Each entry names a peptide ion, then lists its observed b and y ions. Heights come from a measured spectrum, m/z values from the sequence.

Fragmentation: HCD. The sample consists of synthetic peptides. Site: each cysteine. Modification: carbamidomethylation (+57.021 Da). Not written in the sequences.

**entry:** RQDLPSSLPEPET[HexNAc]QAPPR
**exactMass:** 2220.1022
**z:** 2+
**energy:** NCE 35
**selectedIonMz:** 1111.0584
 mass/charge            I   assignment
      175.12            5           y1
      272.17            2           y2
      285.17            8           b2
      369.22           22           y3
      400.19          100           b3
      440.26            7           y4
      513.28           26           b4
      568.32            2           y5
      784.39            6           b7
      872.45           28           y6
      897.48           11           b8
     1001.49           21           y7
     1098.54           42           y8
     1123.57           33          b10
     1324.64           19          y10
     1349.67           11          b12
     1524.75            2          y12
     1708.84           12          y14
     1821.92           15          y15

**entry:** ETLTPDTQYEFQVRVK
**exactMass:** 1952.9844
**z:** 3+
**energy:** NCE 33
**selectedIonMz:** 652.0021
 mass/charge            I   assignment
      147.11            6           y1
      231.10           16           b2
      246.18            4           y2
      344.18            3           b3
      388.74            4         y6²⁺
      402.28           19           y3
      445.23            4           b4
      501.35           15           y4
      534.80            4         y8²⁺
      598.82            3         y9²⁺
      629.41           17           y5
      649.35           23        y10²⁺
      706.86           11        y11²⁺
      755.39          100        y12²⁺
      776.48           27           y6
      805.91           20        y13²⁺
      862.45            2        y14²⁺
      905.52           23           y7
     1068.58           28           y8
     1196.64            8           y9
     1297.69            8          y10
     1412.72            6          y11
     1509.77            3          y12

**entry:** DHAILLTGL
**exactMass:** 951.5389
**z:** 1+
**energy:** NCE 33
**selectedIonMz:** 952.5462
 mass/charge            I   assignment
      253.09           36           b2
      290.17            3           y3
      324.13          100           b3
      437.21           70           b4
      550.30           48           b5
      663.38           16           b6
      764.43            3           b7
      821.45            1           b8

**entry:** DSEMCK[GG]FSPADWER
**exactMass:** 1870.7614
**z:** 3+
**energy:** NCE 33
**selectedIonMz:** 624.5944
 mass/charge            I   assignment
      175.12           13           y1
      203.07            9           b2
      304.16            3           y2
      332.11           17           b3
      387.18           31         y6²⁺
      430.70            4         y7²⁺
      463.15            6           b4
      490.24           30           y3
      605.27           25           y4
      623.18            4           b5
      625.30            5         y9²⁺
      676.30           34           y5
      705.32            3        y10²⁺
      773.36          100           y6
      860.39           38           y7
      865.32            6           b6
     1007.46           22           y8
     1012.39            2           b7
     1249.60            3           y9

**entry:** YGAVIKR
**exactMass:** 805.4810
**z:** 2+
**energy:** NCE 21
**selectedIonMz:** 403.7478
 mass/charge            I   assignment
      175.12           17           y1
      221.09           62           b2
      258.19            8         y4²⁺
      292.13           56           b3
      293.71           65         y5²⁺
      303.21           20           y2
      322.22           88         y6²⁺
      391.20           18           b4
      416.30           75           y3
      504.28            7           b5
      515.37           61           y4
      586.40           51           y5
      643.42          100           y6

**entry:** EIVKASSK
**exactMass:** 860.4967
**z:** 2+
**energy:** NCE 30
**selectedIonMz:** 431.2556
 mass/charge            I   assignment
      147.11           23           y1
      234.14           10           y2
      243.13           26           b2
      260.66            3         y5²⁺
      310.19           16         y6²⁺
      321.18           19           y3
      366.73           13         y7²⁺
      392.21           49           y4
      520.31           62           y5
      619.38          100           y6
      715.40            9           b7
      732.46            4           y7

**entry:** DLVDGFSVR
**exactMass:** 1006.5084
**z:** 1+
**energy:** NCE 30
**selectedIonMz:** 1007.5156
 mass/charge            I   assignment
      175.12           20           y1
      229.12            5           b2
      274.19            2           y2
      328.19            3           b3
      500.24            5           b5
      508.29            2           y4
      565.31          100           y5
      892.49           32           y8

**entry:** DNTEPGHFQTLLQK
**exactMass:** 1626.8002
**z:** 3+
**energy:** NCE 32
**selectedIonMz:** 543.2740
 mass/charge            I   assignment
      147.11           16           y1
      230.08           18           b2
      275.17            7           y2
      331.12            4           b3
      388.26            7           y3
      439.26            1         y7²⁺
      501.34            3           y4
      507.79           17         y8²⁺
      536.30           10         y9²⁺
      584.83          100        y10²⁺
      602.39            7           y5
      649.35            3        y11²⁺
      699.87            9        y12²⁺
      730.45            6           y6
      877.51           12           y7
     1014.57            2           y8
     1071.59            3           y9
     1168.65            4          y10

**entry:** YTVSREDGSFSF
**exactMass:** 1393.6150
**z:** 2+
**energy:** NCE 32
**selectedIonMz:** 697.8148
 mass/charge            I   assignment
      166.09           82           y1
      253.12          100           y2
      265.12           24           b2
      400.19            4           y3
      498.23            3         b9²⁺
      607.32            7           b5
      615.28            6        b11²⁺
      736.36            5           b6
      851.39           31           b7
      908.41           16           b8
      944.41            7           y8
      995.44           75           b9
     1031.44           32           y9
     1130.51           47          y10
     1142.51           61          b10
     1229.54           22          b11
     1231.56           16          y11

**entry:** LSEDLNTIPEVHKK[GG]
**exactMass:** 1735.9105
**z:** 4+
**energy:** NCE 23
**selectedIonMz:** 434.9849
 mass/charge            I   assignment
      201.12            4           b2
      261.16            2           y1
      284.50            2         y6³⁺
      313.19            2         y4²⁺
      389.25            2           y2
      426.24          100         y6²⁺
      445.19            9           b4
      482.78            7         y7²⁺
      526.31            3           y3
      533.31            4         y8²⁺
      558.28            3           b5
      590.33            2         y9²⁺
      625.38            4           y4
      672.32            2           b6
      754.42            2           y5
      773.37            4           b7
      851.47            5           y6

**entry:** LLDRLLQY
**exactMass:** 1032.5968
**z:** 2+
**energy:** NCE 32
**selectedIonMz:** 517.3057
 mass/charge            I   assignment
      182.08           74           y1
      227.18           20           b2
      306.20            4         b5²⁺
      310.14            9           y2
      498.30           31           b4
      611.39           46           b5
      692.41           11           y5
      724.47           98           b6
      807.44          100           y6
      852.53           66           b7
      920.52           47           y7